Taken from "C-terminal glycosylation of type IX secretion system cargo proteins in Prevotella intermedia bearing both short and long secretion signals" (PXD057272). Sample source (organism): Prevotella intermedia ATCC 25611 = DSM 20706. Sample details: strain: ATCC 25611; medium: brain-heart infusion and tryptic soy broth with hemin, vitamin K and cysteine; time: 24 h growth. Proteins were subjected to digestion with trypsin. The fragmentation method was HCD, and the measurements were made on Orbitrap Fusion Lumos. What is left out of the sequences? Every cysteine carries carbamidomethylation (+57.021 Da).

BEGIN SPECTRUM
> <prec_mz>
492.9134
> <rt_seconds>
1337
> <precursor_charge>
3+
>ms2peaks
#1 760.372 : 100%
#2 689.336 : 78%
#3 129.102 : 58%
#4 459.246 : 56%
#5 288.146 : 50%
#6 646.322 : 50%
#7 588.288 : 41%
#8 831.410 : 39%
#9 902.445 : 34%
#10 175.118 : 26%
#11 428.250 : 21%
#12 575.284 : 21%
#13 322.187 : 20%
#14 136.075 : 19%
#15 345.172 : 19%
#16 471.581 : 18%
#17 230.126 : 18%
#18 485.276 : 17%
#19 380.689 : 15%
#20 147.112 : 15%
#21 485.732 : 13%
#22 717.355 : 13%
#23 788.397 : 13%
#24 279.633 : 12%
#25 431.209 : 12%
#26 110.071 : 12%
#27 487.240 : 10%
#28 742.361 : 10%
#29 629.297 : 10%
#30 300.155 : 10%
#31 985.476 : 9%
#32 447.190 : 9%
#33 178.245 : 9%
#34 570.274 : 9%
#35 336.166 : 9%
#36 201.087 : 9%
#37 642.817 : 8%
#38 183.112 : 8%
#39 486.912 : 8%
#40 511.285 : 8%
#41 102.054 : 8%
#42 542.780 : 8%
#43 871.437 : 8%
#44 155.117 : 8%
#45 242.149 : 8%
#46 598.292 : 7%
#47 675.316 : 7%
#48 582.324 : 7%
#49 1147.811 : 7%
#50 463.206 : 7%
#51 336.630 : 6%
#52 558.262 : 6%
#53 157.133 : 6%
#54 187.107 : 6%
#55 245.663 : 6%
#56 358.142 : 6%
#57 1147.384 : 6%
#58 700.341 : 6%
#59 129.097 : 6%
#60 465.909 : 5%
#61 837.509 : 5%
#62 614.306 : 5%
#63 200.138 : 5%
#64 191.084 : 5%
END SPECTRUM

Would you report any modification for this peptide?
Yes. On the peptide: oxidation on M5.

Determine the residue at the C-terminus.
Arginine (R)

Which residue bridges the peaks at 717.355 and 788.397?
The separation is 71.042, consistent with alanine (A) at residue mass 71.037.

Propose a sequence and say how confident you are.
{"KAEVM[+15.9949]AAATEHFR": "99%"}

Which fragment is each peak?
175.118 (y1); 322.187 (y2); 459.246 (y3); 230.126 (y3²⁺); 588.288 (y4); 689.336 (y5); 345.172 (y5²⁺); 760.372 (y6); 380.689 (y6²⁺); 831.410 (y7); 902.445 (y8); 200.138 (b2); 428.250 (b4); 575.284 (b5); 288.146 (b5²⁺); 646.322 (b6); 717.355 (b7); 788.397 (b8); 570.274 (y4-H2O); 336.166 (y5-H2O²⁺); 742.361 (y6-H2O); 183.112 (b2-NH3); 511.285 (b5-CH4SO); 558.262 (b5-NH3); 279.633 (b5-NH3²⁺); 582.324 (b6-CH4SO); 629.297 (b6-NH3); 871.437 (b9-H2O); 471.581 (parent-CH4SO³⁺); 486.912 (parent-H2O³⁺); 487.240 (parent-NH3³⁺); 201.087 (int(AE)); 300.155 (int(AEV)); 447.190 (int(AEVM[+15.9949])); 102.054 (imm. E); 110.071 (imm. H)

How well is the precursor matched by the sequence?
Referenced to the computed m/z of 492.9136, the error is -0.5 ppm.

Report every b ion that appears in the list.
b2, b4, b5, b6, b7 and b8.

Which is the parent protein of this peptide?
Cytochrome C biogenesis protein (CTM58_09490, A0A2M8TWF1), residues 254 to 266 (other genes whose proteins hold it: 11).

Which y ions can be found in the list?
y1, y2, y3, y4, y5, y6, y7 and y8.